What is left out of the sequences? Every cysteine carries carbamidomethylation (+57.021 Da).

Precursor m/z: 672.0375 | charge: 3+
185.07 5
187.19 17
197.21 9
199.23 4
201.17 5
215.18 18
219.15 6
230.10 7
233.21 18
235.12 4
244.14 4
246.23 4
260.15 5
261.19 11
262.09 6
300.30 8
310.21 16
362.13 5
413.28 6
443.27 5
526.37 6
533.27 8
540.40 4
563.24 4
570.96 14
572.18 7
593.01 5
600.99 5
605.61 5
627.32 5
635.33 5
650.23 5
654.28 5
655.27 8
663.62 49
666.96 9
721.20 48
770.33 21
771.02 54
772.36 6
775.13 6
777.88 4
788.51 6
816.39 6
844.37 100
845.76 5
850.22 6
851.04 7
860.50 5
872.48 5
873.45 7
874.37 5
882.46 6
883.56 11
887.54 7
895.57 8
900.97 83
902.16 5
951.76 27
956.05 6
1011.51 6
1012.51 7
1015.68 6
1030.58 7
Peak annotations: 246.23: y2 +VK, 887.54: y8, 570.96: y10²⁺ +PR, 663.62: y12²⁺ +GQ, 721.20: y13²⁺ +N[Deamidated], 770.33: y14²⁺ +V, 844.37: y15²⁺ +F, 900.97: y16²⁺ +L, 215.18: b2 +LT, 443.27: y4-H2O, 197.21: b2-H2O, 310.21: b3-H2O, 187.19: a2, 300.30: a3
Leading candidate: LTLFVN[Deamidated]GQPRPLESSQVK, probability 80%; or LTLFVNGQ[Deamidated]PRPLESSQVK, probability 5%
The peaks do not settle the modification site.
Taxon: Mus musculus; Observed mass: 2013.091 Da

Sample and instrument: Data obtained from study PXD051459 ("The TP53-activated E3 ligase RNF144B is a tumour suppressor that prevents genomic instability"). Taxonomy: Mus musculus. Sample details: material: oncogene-expressing (E1A, HRas G12V) mouse embryonic fibroblasts; genotype: control shRNA (Renilla); medium: DMEM with 10% FBS. The peptides come from proteins digested with trypsin. The measurements used Orbitrap Eclipse as the mass spectrometer and HCD for fragmentation. Fragments were measured at unit resolution, so match them within 0.5 m/z.